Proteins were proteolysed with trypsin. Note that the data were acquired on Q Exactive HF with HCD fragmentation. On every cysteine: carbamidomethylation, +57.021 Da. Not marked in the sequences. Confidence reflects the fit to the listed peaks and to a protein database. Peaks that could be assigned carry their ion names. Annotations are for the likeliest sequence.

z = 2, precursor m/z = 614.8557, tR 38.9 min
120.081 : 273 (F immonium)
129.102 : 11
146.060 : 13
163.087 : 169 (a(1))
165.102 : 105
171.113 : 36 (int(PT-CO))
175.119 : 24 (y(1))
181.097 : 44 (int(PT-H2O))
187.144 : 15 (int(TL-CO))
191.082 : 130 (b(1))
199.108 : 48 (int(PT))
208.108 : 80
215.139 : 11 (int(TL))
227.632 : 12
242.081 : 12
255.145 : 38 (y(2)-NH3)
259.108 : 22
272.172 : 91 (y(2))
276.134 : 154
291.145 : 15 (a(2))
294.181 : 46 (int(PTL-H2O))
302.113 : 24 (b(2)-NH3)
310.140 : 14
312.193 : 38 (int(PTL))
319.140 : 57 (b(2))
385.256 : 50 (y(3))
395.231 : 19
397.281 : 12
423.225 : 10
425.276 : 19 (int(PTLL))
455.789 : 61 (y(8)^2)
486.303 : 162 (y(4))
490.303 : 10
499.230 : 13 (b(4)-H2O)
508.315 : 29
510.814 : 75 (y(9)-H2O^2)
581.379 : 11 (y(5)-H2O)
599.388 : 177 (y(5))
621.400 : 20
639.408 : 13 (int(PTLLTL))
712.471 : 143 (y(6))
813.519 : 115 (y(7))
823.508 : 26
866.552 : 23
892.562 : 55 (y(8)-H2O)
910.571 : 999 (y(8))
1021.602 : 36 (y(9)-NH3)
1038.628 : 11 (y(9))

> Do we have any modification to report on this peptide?
Yes. On the peptide: carbamylation on the N-terminus.

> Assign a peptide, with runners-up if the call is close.
[+43.0058]-FQPTLLTLPR (very likely, 90%)

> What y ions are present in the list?
y1, y2, y3, y4, y5, y6, y7, y8 and y9.

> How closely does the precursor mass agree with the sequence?
Referenced to the computed m/z of 614.8561, the error is -0.6 ppm.

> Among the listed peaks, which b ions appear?
b1 and b2.